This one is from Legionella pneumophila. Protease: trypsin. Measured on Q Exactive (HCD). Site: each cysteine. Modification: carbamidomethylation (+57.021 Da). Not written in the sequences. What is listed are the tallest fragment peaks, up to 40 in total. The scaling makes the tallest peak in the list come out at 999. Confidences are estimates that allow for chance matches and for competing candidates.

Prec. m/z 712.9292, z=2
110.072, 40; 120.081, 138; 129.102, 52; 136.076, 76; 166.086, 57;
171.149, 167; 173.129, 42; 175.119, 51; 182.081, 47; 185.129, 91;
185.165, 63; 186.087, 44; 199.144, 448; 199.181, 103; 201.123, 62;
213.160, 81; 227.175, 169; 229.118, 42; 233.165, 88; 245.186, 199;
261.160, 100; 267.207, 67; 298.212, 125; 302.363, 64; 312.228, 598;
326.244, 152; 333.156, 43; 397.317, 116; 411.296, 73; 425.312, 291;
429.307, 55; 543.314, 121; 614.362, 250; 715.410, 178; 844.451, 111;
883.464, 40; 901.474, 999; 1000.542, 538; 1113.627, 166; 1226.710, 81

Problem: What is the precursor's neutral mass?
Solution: Subtract 1.00728 from the m/z and multiply the result by 2: 1423.844 Da.

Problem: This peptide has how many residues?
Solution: The peptide has 14 residues.

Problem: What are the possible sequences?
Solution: VVLLVGQ[Deamidated]TPAASLR
P(correct): 0.99
Next best: none close

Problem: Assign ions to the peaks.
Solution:
175.12 → y1
614.36 → y6
715.41 → y7
844.45 → y8
901.47 → y9
1000.54 → y10
1113.63 → y11
1226.71 → y12
199.14 → b2
312.23 → b3
425.31 → b4
883.46 → y9-H2O
171.15 → a2
397.32 → a4
173.13 → internal SL-CO
185.17 → internal VL-CO
199.18 → internal LL-CO
201.12 → internal SL
213.16 → internal VL
227.18 → internal LL
326.24 → internal VLL

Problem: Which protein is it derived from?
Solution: BON domain-containing protein (O6C86_11120, A0AAN5T4S9), residues 77 to 90; number of other genes with the same peptide: 5.

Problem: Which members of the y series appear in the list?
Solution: y1, y6, y7, y8, y9, y10, y11 and y12.

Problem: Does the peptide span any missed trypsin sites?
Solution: No.